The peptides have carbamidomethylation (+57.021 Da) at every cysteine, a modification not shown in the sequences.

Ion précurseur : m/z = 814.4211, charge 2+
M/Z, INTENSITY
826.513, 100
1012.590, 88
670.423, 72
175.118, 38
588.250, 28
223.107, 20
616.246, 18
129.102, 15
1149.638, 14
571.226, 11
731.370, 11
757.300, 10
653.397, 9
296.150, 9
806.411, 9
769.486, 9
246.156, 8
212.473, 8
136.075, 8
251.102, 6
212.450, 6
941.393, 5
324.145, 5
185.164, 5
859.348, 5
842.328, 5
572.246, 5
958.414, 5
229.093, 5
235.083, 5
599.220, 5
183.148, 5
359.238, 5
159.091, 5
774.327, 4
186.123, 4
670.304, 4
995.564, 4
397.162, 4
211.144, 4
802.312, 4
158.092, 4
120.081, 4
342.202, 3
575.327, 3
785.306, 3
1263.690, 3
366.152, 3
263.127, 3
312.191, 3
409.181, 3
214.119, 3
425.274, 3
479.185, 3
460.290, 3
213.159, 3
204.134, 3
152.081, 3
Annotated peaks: 826.513 is y8 | 1012.590 is y9 | 670.423 is y6 | 175.118 is y1 | 588.250 is a5 | 223.107 is a2 | 616.246 is b5 | 1149.638 is y10 | 653.397 is y6-NH3 | 296.150 is internal HW-CO | 769.486 is y7 | 246.156 is y2 | 136.075 is immonium Y | 251.102 is b2 | 941.393 is b8-NH3 | 324.145 is internal HW | 859.348 is b7 | 842.328 is b7-NH3 | 958.414 is b8 | 229.093 is internal NN | 599.220 is b5-NH3 | 183.148 is internal PL-CO | 359.238 is y3 | 159.091 is immonium W | 995.564 is y9-NH3 | 211.144 is internal PL | 158.092 is y1-NH3 | 575.327 is y10++ | 785.306 is b6-NH3 | 1263.690 is y11 | 366.152 is internal NNH | 312.191 is internal PLT | 425.274 is internal PLTL | 479.185 is b4 | 460.290 is y4
Candidates, best first:
- SYNNHWGVPLTLAR (confident, 99%)
Precursor mass error: +0.6 ppm
Intensity explained: 80%
Backbone bonds with an ion: 11 of 13
Measured neutral mass: 1626.828 Da
Residues the ladder does not order: S1-Y2, P9-L10

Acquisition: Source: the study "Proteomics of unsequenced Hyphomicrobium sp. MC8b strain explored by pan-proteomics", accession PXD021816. The sample material stems from Hyphomicrobium sp. MC8b. Enzyme used for proteolysis: trypsin. Acquisition instrument: Q Exactive HF.